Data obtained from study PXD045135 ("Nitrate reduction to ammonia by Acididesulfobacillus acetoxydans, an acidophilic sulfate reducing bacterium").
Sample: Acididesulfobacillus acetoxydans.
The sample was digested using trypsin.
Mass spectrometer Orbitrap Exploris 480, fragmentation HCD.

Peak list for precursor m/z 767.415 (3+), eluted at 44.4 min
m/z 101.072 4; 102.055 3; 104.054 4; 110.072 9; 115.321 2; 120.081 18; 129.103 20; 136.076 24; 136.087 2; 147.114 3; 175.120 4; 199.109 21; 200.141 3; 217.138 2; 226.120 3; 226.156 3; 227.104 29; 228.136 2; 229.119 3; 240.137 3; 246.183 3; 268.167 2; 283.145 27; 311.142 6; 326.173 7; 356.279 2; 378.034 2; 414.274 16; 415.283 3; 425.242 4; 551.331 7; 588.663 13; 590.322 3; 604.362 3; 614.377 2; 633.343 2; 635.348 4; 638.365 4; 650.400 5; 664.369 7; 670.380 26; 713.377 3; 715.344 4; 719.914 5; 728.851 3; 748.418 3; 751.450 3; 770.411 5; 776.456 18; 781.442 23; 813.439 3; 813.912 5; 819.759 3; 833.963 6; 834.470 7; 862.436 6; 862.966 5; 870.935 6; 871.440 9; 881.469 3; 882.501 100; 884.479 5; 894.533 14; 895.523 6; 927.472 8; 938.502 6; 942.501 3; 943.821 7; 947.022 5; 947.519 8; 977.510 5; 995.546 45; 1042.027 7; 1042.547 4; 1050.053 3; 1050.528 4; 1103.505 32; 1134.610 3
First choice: YFPEPDLVPLVIGRDWVER - 90%
Modifications: none
Formula: C109H162N26O29
Calculated monoisotopic mass: 2299.2001 Da
Matched intensity: 53%
Backbone bonds with an ion: 8 of 18
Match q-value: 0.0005
Source protein: Aspartyl/glutamyl-tRNA(Asn/Gln) amidotransferase subunit B (gatB, A0A8S0WQ50)
Location: 279-297
Protein's organism: Acididesulfobacillus acetoxydans
Precursor neutral mass: 2299.223 Da
Order not shown by the fragments: Y1-F2, P9-E18
Matched peaks:
m/z 102.055: immonium E
m/z 120.081: immonium F
m/z 136.076: immonium Y
m/z 175.120: y1
m/z 199.109: internal-PE-CO
m/z 227.104: internal-PE
m/z 229.119: internal-DL
m/z 283.145: a2
m/z 311.142: b2
m/z 326.173: internal-PDL
m/z 425.242: internal-PDLV
m/z 670.380: y11 2+
m/z 719.914: y12 2+
m/z 776.456: y13 2+
m/z 833.963: y14 2+
m/z 834.470: y14 2+ 13C
m/z 882.501: y15 2+
m/z 938.502: y16-NH3 2+
m/z 947.022: y16 2+
m/z 947.519: y16 2+ 13C
m/z 995.546: y17 2+
Likely also present: SGGERIDATTDPKGAVANLVEKVFQENIIMVHPAVK (5+, m/z 767.61): y1 147.114, y2 246.183, y4 414.274, y5 551.331, y6 650.400, b7 715.344, y7 781.442, y8 894.533, b11 1103.505